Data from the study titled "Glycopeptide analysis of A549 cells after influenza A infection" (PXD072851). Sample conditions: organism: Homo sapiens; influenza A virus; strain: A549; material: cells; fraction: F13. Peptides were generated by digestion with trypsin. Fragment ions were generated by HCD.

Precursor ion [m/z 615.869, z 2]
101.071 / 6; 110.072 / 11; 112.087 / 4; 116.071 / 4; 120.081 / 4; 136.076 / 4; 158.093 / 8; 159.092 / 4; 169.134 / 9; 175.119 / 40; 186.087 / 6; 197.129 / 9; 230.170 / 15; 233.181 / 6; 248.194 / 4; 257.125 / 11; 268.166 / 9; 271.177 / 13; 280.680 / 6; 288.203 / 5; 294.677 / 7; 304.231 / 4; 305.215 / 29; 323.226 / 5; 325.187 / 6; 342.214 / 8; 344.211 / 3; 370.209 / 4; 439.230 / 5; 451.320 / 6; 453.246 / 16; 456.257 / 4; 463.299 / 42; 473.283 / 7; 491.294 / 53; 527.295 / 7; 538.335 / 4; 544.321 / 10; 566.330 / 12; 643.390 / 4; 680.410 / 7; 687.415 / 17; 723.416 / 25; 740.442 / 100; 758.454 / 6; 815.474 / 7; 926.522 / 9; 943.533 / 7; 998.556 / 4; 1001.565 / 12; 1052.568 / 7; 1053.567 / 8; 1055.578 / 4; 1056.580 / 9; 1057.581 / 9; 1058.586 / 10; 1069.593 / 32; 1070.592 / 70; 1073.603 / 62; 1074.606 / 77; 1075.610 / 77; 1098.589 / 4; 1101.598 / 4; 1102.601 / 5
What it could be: {"[+304.2071]-WPVAGQIR": 0.99}
PTMs: a TMTpro tag on the N-terminus
Monoisotopic mass: 1229.7205 Da
Share of listed intensity explained: 46%
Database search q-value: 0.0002
Source protein: DNA-dependent protein kinase catalytic subunit (PRKDC, P78527)
Position in protein: 2629-2636
Protein's organism: Homo sapiens
Order not shown by the fragments: none
Interpreted peaks: immonium Q 101.071 | immonium R-NH3 112.087 | y1-NH3 158.093 | immonium W 159.092 | y1 175.119 | internal AGQ 257.125 | internal PVA 268.166 | y2-NH3 271.177 | y2 288.203 | tag ion 305.215 | internal PVAG 325.187 | internal AGQI 370.209 | internal PVAGQ 453.246 | y4-NH3 456.257 | a1 463.299 | y4 473.283 | b1 491.294 | y5-NH3 527.295 | y5 544.321 | internal PVAGQI 566.330 | y6 643.390 | b3 687.415 | y7-NH3 723.416 | y7 740.442 | b4 758.454 | b5 815.474 | b6 943.533